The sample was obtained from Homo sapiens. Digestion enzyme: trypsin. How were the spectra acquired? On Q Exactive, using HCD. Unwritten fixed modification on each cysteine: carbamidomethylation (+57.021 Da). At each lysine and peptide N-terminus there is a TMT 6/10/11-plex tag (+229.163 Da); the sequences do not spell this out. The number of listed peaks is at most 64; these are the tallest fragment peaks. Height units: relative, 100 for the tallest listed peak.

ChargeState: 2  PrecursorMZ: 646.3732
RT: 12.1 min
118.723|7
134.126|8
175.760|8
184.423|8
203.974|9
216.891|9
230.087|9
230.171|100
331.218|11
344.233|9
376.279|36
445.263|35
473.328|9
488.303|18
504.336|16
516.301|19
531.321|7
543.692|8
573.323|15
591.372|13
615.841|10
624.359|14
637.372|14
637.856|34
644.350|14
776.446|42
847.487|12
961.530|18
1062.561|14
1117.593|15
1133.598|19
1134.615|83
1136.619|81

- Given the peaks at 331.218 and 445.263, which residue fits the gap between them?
  With a residue mass of 114.043, asparagine (N) matches the gap of 114.045.

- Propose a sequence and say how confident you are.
  TNAGAGSGAK
Probability: 0.99

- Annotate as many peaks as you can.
  - 230.17: cleaved tag
- 331.22: b1
- 376.28: y1
- 445.26: b2
- 488.30: a3
- 504.34: y3
- 516.30: b3
- 573.32: b4
- 591.37: y4
- 637.37: parent-H2O(2+)
- 637.86: parent-NH3(2+)
- 644.35: b5
- 776.45: y7
- 847.49: y8
- 961.53: y9

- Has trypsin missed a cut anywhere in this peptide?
  The peptide contains none.